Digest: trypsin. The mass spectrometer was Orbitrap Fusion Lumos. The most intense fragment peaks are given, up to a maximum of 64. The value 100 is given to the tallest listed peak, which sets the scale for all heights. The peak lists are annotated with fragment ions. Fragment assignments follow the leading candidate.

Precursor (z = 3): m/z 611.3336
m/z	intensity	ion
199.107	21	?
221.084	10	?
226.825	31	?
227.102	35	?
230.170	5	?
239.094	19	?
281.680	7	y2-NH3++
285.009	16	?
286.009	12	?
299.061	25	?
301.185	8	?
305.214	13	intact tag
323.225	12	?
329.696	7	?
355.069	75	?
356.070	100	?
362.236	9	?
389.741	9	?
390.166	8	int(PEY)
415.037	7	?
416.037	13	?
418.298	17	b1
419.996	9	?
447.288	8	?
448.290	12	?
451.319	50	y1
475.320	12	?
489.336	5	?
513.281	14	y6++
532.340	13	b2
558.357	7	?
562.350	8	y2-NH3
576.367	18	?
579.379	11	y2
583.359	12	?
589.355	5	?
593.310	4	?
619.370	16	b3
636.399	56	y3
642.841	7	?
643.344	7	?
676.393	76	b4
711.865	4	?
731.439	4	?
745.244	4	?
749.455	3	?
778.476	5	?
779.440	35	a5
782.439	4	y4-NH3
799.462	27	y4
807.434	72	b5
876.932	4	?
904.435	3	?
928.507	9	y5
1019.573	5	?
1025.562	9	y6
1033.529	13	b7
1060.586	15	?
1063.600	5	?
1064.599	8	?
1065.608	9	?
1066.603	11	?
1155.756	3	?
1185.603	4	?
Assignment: (tmtpro)-LNSGMPEYGQK(tmtpro)
Estimated probability: 99%
Modifications: a TMTpro tag on the N-terminus and a TMTpro tag on K11; Elemental formula: C68[13C]14H132N16[15N]4O24S; Precursor error: -0.3 ppm; Explained intensity: 43%; Backbone bonds with an ion: 10 of 10; Order taken from the database: none